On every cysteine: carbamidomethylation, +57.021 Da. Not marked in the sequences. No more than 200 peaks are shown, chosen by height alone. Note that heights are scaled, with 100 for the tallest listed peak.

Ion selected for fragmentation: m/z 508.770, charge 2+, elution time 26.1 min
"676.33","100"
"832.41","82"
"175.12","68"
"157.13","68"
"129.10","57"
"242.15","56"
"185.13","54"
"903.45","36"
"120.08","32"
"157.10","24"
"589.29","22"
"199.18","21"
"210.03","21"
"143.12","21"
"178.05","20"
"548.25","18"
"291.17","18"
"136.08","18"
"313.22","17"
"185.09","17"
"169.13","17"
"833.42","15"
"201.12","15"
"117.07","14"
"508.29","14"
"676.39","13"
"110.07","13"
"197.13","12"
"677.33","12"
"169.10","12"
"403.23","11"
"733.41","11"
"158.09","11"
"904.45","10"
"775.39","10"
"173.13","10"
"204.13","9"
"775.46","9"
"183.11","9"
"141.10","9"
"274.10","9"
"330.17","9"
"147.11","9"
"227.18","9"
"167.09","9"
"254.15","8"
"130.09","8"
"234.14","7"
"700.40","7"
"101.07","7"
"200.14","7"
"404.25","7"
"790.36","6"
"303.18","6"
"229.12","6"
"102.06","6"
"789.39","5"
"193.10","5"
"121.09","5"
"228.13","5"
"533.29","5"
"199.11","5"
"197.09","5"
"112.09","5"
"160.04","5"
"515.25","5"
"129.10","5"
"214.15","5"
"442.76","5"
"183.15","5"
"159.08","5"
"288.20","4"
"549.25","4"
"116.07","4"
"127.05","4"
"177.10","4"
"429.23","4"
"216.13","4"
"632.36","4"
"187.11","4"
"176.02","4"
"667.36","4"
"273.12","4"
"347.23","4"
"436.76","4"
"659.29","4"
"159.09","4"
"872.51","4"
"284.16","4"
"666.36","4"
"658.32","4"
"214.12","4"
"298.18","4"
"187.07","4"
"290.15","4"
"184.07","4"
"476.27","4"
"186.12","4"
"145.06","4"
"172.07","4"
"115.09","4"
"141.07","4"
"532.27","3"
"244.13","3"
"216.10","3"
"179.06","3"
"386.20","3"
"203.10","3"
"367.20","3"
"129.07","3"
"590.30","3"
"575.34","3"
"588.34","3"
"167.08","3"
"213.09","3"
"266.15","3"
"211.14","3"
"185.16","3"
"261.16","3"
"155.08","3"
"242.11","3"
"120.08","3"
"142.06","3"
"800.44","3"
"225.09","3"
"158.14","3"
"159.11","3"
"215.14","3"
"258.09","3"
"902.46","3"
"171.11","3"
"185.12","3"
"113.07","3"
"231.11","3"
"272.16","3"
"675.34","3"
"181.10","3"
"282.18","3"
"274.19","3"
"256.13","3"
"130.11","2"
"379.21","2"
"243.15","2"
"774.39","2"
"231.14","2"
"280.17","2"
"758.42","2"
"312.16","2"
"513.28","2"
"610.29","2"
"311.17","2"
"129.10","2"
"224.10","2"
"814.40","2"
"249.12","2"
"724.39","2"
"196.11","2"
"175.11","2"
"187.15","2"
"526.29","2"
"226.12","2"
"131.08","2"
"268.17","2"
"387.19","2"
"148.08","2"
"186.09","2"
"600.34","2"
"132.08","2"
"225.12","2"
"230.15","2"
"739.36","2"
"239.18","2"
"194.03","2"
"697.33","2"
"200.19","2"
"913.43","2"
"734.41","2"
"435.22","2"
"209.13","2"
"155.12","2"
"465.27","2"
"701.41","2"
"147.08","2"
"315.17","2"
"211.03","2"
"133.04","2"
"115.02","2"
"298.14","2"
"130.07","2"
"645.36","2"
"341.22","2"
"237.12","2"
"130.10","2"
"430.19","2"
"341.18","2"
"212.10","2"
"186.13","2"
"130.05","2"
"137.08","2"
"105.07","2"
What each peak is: 175.12 -> y1 | 290.15 -> y2 | 403.23 -> y3 | 532.27 -> y4 | 589.29 -> y5 | 676.33 -> y6 | 775.39 -> y7 | 832.41 -> y8 | 903.45 -> y9 | 185.13 -> b2 | 242.15 -> b3 | 341.22 -> b4 | 158.09 -> y1-NH3 | 273.12 -> y2-NH3 | 386.20 -> y3-NH3 | 658.32 -> y6-H2O | 814.40 -> y8-H2O | 157.13 -> a2 | 214.15 -> a3 | 313.22 -> a4 | 101.07 -> internal-AG-CO | 117.07 -> internal-SG-CO | 127.05 -> internal-SG-H2O | 129.07 -> internal-AG | 129.10 -> internal-GV-CO | 145.06 -> internal-SG | 157.10 -> internal-GV | 159.08 -> internal-GE-CO | 159.11 -> internal-VS-CO | 169.10 -> internal-VS-H2O | 187.07 -> internal-GE | 187.11 -> internal-VS | 201.12 -> internal-ID-CO | 226.12 -> internal-GVS-H2O | 228.13 -> internal-AGV | 229.12 -> internal-ID | 244.13 -> internal-GVS | 274.10 -> internal-SGE | 315.17 -> internal-AGVS | 387.19 -> internal-SGEI | 102.06 -> Imm-E | 112.09 -> Imm-R-NH3 | 158.14 -> a2 isotope | 243.15 -> b3 isotope | 590.30 -> y5 isotope | 677.33 -> y6 isotope | 833.42 -> y8 isotope | 904.45 -> y9 isotope
Proposed peptide: LAGVSGEIDR
Reliability: 0.99
Calculated monoisotopic mass: 1015.5298 Da; Share of listed intensity explained: 52%; Cleavages seen: 9 of 9; Stretches of unproven order: none

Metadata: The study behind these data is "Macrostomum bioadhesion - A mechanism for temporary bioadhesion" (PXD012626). In terms of species, the sample is from Macrostomum lignano. Experimental condition: strain: DV1; material: adhesive footprints. The proteins were cleaved with trypsin. Spectra were acquired by HCD fragmentation; the instrument was Q Exactive.